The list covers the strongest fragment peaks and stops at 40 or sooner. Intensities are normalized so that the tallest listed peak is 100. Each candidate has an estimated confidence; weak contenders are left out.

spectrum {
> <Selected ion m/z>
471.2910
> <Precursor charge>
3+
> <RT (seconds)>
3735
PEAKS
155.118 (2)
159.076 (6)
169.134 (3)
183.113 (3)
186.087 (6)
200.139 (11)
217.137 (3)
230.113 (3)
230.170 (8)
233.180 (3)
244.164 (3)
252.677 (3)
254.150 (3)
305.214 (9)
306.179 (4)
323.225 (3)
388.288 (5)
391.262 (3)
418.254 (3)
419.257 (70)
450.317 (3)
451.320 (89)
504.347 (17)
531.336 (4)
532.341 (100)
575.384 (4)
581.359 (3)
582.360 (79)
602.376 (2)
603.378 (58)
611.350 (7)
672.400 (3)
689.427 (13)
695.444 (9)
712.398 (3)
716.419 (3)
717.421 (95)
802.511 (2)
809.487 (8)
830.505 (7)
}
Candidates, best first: {"[TMTpro]-NIANIMK[TMTpro]": "99%"}
Mods: a TMTpro tag on the N-terminus and a TMTpro tag on K7
Calculated mass: 1410.8514 Da
Error: -0.2 ppm
Explained intensity: 86%
Backbone bonds with an ion: 6 of 6
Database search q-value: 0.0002
Observed mass: 1410.851 Da
Order not fixed by the main ion series: none
Peak identities:
AN internal: 186.087
intact tag: 305.214
a1: 391.262
b1: 419.257
y1: 451.320
a2: 504.347
b2: 532.341
a3: 575.384
y2: 582.360
b3: 603.378
a4: 689.427
y3: 695.444
b4: 717.421
a5: 802.511
y4: 809.487
b5: 830.505

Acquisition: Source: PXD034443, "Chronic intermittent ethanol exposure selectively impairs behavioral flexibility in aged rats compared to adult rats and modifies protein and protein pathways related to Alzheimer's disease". Source species: Rattus norvegicus. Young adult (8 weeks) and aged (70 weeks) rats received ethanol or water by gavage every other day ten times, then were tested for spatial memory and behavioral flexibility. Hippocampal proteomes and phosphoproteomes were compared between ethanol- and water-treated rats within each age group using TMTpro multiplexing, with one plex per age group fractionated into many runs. Sample conditions: material: hippocampus; time: young adult (8 weeks old at start); tmt mix: ethanol gavage and water gavage rats; fraction: 16. Proteins were subjected to digestion with trypsin. What were the spectra measured on? Q Exactive HF.